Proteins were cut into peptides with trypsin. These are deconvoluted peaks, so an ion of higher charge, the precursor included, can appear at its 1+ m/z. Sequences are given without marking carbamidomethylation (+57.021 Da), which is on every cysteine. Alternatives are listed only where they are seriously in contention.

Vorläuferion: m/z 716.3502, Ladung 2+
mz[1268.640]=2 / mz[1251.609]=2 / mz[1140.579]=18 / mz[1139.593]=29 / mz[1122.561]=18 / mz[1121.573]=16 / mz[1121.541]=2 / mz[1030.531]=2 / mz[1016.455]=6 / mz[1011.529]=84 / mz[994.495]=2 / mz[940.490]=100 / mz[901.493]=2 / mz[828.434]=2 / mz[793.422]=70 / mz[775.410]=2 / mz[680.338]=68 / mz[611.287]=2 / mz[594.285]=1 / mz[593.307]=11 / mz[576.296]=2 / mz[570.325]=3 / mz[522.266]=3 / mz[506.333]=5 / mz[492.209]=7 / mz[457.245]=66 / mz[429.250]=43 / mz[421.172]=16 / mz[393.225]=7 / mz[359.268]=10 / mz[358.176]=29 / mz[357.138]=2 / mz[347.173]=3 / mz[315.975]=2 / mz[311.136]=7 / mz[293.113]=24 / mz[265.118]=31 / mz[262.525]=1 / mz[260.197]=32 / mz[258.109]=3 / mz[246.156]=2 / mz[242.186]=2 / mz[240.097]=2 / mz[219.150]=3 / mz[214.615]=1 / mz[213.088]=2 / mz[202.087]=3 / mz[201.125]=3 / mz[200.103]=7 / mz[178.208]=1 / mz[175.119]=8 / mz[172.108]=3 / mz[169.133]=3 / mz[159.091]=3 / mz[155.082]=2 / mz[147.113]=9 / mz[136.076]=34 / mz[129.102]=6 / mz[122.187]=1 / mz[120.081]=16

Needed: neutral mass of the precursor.
The m/z less the proton mass (1.00728), all multiplied by 2, is 1430.686 Da.

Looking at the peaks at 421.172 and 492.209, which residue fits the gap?
The residue matching the gap of 71.037 is alanine (A), residue mass 71.037.

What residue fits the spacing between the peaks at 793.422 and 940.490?
Gap 147.068: phenylalanine (F), residue mass 147.068.

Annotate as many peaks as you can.
ion	m/z
y8	940.490
y9	1011.529
y7	793.422
y6	680.338
imm(Y)	136.076
a2	265.118
y10	1139.593
b2	293.113
y10-NH3	1122.561
imm(F)	120.081
b3	421.172
y10-H2O	1121.573
y5	593.307
y1	175.119
b4	492.209
y3	393.225
internal QA	200.103
internal QAF	347.173
internal EQ	258.109
y4	522.266
internal QA-CO	172.108
internal LS	201.125
y9-NH3	994.495
y2	246.156
internal EQ-H2O	240.097
y11	1268.640
y11-NH3	1251.609
y7-H2O	775.410

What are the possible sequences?
YEQAFLSAEFAR
Probability: 99%

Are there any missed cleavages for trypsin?
Missed sites: 0.

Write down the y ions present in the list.
y1, y2, y3, y4, y5, y6, y7, y8, y9, y10 and y11.